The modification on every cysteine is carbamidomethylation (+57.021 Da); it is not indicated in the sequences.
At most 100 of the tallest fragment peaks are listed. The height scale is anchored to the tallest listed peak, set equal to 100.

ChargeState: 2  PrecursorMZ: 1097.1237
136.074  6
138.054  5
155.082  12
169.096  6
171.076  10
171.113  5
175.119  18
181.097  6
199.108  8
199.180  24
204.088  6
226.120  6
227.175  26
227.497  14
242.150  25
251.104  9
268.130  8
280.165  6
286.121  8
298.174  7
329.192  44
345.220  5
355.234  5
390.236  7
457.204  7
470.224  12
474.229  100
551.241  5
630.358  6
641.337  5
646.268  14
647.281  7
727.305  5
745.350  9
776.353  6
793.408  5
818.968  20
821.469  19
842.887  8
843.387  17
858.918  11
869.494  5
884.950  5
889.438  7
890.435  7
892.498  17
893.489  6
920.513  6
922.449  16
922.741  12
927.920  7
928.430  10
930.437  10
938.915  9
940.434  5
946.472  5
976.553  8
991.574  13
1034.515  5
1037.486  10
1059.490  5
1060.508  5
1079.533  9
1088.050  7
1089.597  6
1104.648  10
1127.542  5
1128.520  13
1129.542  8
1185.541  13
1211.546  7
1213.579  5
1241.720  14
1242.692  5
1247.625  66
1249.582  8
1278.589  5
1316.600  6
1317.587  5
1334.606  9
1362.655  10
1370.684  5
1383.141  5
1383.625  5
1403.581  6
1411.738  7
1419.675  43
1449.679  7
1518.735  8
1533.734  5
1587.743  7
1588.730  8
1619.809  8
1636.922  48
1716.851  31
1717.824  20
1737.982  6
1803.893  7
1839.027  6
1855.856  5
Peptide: LQITTPGAGLHLVAPHLEGIR (99%)
PTMs: none
Precursor mass error: -4.6 ppm
Intensity explained: 20%
Bonds covered: 11 of 20
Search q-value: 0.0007
Protein match: Zinc finger protein 185 with LIM domain (ZNF185, A0A3Q1MPD6)
Position in protein: 253-273
Species: Bos taurus
Measured neutral mass: 2192.233 Da
Residues whose order the peaks leave open: L1-Q2, P6-L10, P15-E18, G19-I20
Peak identities: [(1636.92, "y_16"), (242.15, "b_2"), (818.97, "y_16^2+"), (821.47, "y_7"), (175.12, "y_1"), (892.50, "y_8"), (1241.72, "y_11"), (991.57, "y_9"), (1104.65, "y_10"), (976.55, "y_19^2+"), (1089.60, "b_11"), (1839.03, "y_18"), (1737.98, "y_17"), (345.22, "y_3"), (355.23, "b_3"), (869.49, "y_17^2+")]
Looks chimeric with: IIYSPTVGDPIDEYTTVPGR/2 at m/z 1097.06, with b_2 227.18, y_3 329.19, b_3 390.24, y_6 630.36, y_9 1037.49, y_11 1247.63, y_12 1362.66, y_13 1419.68, y_14 1518.74, y_16 1716.85

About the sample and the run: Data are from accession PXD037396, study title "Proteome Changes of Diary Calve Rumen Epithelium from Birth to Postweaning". Source species: Bos taurus. Sample conditions: strain: Holstein; material: rumen epithelium. The protein sample was treated with trypsin for digestion. Peptides were fragmented with HCD and the spectra were recorded on Q Exactive HF.